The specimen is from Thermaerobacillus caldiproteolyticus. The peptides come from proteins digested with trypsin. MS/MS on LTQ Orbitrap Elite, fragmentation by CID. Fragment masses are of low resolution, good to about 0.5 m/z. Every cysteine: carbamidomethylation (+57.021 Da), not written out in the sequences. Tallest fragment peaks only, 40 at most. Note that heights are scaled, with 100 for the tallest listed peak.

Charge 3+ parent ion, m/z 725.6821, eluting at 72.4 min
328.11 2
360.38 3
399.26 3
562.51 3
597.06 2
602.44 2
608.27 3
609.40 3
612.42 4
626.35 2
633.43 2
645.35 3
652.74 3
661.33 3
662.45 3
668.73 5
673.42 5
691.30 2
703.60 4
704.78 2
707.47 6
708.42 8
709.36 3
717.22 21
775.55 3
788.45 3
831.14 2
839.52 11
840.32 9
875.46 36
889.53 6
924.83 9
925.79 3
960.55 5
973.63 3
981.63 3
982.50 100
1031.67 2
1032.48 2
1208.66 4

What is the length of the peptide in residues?
The peptide has 19 residues.

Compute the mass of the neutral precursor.
2174.024 Da, from (m/z − 1.00728) × 3.

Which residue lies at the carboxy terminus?
Residue: arginine (R).

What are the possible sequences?
LVDVAQDVIVREDDCGTDR
Confidence: secure
Alternative assignments: none found

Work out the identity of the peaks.
328.11 → b3
626.35 → b6
839.52 → y14^2+
924.83 → y16^2+
1031.67 → y18^2+
1208.66 → b11

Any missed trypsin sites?
Yes; the enzyme missed 1, after R11.

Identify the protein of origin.
DNA-directed RNA polymerase subunit beta' (rpoC, A0A7V9Z9X7), residues 804 to 822.

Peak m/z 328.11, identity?
The ion at m/z 328.11 is b3, corresponding to the first 3 residues (LVD), charge 1+.